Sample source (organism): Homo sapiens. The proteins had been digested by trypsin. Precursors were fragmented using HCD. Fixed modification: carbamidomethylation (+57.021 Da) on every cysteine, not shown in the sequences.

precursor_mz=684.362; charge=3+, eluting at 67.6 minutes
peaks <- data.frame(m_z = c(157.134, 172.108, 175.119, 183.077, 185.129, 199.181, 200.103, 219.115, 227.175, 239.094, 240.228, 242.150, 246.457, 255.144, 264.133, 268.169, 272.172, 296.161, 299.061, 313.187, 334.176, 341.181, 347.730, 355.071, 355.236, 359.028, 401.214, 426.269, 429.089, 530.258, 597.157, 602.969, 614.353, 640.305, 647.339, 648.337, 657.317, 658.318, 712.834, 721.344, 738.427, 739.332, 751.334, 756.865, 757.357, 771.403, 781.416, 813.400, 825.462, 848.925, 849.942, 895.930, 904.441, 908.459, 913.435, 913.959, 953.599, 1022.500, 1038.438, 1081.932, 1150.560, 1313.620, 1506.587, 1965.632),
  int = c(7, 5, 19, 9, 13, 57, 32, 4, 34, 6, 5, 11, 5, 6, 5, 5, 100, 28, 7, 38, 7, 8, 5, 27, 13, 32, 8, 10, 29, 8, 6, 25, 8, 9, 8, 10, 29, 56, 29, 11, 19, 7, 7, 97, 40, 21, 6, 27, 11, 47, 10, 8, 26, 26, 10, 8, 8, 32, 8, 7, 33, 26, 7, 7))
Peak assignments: 157.134: int AL-CO; 172.108: int QA-CO; 175.119: y(1); 185.129: int AL; 199.181: a(2); 200.103: int QA; 227.175: b(2); 242.150: int LQ; 255.144: y(2)-NH3; 272.172: y(2); 313.187: int LQA; 355.236: b(3); 401.214: y(3); 426.269: b(4); 530.258: y(4); 640.305: y(5)-H2O; 657.317: y(10)^2; 658.318: y(5); 712.834: y(11)-NH3^2; 721.344: y(11)^2; 756.865: y(12)^2; 771.403: y(6); 813.400: y(13)^2; 848.925: y(14)^2; 904.441: y(15)-NH3^2; 908.459: y(7); 1022.500: y(8); 1150.560: y(9); 1313.620: y(10)
Sequences that fit:
#1 LLQALAQYQNHLQEQ[Deamidated]PR (high, 99%)
Mods: deamidation on Q15
Theoretical neutral mass: 2050.0596 Da
Share of listed intensity explained: 67%
Bond coverage: 15 of 16
Protein: Myb-binding protein 1A (MYBBP1A, Q9BQG0)
Residues whose order the peaks leave open: none